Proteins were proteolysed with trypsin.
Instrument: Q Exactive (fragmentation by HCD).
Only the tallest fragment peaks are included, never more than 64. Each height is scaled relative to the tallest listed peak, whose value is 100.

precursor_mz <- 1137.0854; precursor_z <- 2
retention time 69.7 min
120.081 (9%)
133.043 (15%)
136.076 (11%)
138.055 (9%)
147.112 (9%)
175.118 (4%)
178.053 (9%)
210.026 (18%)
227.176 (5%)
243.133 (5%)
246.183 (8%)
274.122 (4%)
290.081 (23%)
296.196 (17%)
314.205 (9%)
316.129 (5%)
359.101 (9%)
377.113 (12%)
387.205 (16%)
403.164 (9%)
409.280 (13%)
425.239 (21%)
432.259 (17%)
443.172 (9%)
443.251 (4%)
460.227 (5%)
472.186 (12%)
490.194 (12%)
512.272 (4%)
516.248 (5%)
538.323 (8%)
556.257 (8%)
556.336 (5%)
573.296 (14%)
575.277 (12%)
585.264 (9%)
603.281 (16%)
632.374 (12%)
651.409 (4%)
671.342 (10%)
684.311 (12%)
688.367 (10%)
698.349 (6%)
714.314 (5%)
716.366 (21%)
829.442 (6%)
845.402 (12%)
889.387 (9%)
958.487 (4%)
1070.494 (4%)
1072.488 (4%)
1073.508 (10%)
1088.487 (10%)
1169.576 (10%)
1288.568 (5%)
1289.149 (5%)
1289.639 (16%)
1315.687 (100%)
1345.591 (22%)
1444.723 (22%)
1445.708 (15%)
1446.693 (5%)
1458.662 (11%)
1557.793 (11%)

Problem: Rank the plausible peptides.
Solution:
  LLC(+57.02)ESLLEPGC(+57.02)QLQSLWVK	confident, 99%

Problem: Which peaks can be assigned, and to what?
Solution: y1 = 147.11; y2 = 246.18; y3 = 432.26; y5 = 632.37; y11 = 1315.69; y12 = 1444.72; y13 = 1557.79; b2 = 227.18; b3 = 387.21; b4 = 516.25; b5 = 603.28; b6 = 716.37; b7 = 829.44; b8 = 958.49; b5-H2O = 585.26; b6-H2O = 698.35; a6 = 688.37; internal-SLL-H2O = 296.20; internal-SLL = 314.21; internal-C(+57.02)ES-H2O = 359.10; internal-C(+57.02)ES = 377.11; internal-LC(+57.02)E = 403.16; internal-PGC(+57.02)Q = 443.17; internal-ESLL = 443.25; internal-LC(+57.02)ES = 490.19; internal-PGC(+57.02)QL = 556.26; internal-PGC(+57.02)QLQ = 684.31; immonium C(cam) = 133.04

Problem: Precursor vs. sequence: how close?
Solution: The mass error is -1.5 ppm, as the calculated m/z is 1137.0871.

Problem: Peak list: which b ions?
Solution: b2, b3, b4, b5, b6, b7 and b8.